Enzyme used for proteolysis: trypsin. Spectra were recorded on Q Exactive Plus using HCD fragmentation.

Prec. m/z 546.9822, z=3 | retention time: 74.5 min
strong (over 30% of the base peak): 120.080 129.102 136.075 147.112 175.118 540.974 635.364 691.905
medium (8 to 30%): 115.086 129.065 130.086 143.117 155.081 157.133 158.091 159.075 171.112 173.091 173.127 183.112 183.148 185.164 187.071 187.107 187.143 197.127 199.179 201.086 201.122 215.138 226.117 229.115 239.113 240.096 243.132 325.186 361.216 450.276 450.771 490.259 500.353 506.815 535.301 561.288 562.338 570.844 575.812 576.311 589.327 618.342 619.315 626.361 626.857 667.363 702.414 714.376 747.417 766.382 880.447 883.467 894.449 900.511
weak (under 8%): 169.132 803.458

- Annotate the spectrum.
  175.118: y1+ +R, 500.353: y4+ +VLI, 450.276: y7++ +RQD, 506.815: y8++ +I, 570.844: y9++ +Q, 635.364: y10++ +E, 691.905: y11++ +L, 158.091: y1-NH3+, 626.361: y10-H2O++, 626.857: y10-NH3++, 747.417: y12-NH3++, 239.113: b2-H2O+, 240.096: b2-NH3+, 561.288: b9-H2O++, 667.363: b11-H2O++, 540.974: p-H2O+++

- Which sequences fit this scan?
  #1 QQLEQIRQDVLIR 99%
Probably co-isolated: KVPQVSTPTLVEVSR, 3+, precursor 547.32. Ions: 361.216: y3+, 490.259: y4+, 589.327: y5+, 702.414: y6+, 803.458: y7+, 900.511: y8+